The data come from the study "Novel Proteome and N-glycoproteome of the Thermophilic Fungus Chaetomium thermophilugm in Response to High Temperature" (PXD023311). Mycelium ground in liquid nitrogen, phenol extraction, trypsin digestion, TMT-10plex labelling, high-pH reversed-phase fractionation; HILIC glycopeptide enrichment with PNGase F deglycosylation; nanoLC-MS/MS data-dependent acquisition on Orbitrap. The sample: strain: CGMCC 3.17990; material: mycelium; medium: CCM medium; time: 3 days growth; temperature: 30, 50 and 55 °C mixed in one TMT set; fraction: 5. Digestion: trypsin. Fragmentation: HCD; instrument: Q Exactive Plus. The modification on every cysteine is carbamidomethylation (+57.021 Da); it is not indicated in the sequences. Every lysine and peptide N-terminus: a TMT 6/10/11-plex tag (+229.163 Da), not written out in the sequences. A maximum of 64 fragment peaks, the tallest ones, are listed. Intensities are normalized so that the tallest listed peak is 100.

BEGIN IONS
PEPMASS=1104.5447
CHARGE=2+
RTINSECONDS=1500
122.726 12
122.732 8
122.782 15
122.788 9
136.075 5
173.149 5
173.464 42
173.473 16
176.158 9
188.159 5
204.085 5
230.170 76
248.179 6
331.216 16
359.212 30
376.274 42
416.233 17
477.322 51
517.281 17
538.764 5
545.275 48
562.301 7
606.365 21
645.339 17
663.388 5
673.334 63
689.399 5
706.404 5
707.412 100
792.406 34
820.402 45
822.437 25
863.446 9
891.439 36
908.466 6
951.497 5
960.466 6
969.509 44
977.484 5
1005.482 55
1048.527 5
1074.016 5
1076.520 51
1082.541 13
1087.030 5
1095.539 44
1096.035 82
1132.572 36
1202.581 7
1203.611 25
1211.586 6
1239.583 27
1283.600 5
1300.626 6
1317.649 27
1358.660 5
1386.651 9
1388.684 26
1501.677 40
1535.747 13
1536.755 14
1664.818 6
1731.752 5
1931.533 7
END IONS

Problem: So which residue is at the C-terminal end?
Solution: Lysine, K.

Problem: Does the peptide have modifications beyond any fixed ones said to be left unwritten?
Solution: The answer is no.

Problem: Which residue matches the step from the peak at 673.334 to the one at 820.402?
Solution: The gap amounts to 147.068; the matching residue is phenylalanine (F) at residue mass 147.068.

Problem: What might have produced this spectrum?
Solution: EGEQFANAYFDTETK 99%

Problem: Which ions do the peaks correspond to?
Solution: [(136.08, "imm Y"), (230.17, "cleaved tag"), (331.22, "a1"), (359.21, "b1"), (376.27, "y1"), (416.23, "b2"), (477.32, "y2"), (517.28, "a3"), (545.28, "b3"), (606.37, "y3"), (645.34, "a4"), (673.33, "b4"), (689.40, "y4-H2O"), (707.41, "y4"), (792.41, "a5"), (820.40, "b5"), (822.44, "y5"), (863.45, "a6"), (891.44, "b6"), (951.50, "y6-H2O"), (969.51, "y6"), (977.48, "a7"), (1005.48, "b7"), (1048.53, "a8"), (1076.52, "b8"), (1095.54, "precursor-H2O++"), (1096.04, "precursor-NH3++"), (1132.57, "y7"), (1203.61, "y8"), (1211.59, "a9"), (1239.58, "b9"), (1300.63, "y9-NH3"), (1317.65, "y9"), (1358.66, "a10"), (1386.65, "b10"), (1388.68, "y10"), (1501.68, "b11"), (1535.75, "y11"), (1536.76, "y11 iso1"), (1731.75, "b13")]